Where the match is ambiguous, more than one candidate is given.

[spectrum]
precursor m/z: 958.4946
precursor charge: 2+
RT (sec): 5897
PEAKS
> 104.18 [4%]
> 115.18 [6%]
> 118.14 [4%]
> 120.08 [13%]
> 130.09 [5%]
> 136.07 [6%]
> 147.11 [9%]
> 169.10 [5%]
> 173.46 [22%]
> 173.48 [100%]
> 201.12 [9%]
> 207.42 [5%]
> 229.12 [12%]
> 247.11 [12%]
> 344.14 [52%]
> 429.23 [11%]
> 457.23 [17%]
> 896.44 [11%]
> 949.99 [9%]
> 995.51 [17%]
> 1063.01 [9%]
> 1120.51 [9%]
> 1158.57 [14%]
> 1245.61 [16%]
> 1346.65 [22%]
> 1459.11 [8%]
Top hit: IDDLLTSYVNMYLVEK
Confidence: 99%
Also possible: none found
Monoisotopic mass: 1914.9649 Da
Precursor mass error: +5.1 ppm
Intensity explained: 46%
Bond coverage: 9 of 15
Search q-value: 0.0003
Neutral mass: 1914.975 Da
Order not shown by the fragments: I1-D2, N10-E15
Identified fragments:
y1-NH3: 130.09
imm Y: 136.07
y1: 147.11
a2: 201.12
b2: 229.12
b3: 344.14
b4: 457.23
y7: 896.44
y8: 995.51
y9: 1158.57
y10: 1245.61
y11: 1346.65

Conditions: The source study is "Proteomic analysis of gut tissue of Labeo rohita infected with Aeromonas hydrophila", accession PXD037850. This sample is of Labeo rohita origin. Digestion: trypsin. Acquisition: HCD on Orbitrap Fusion.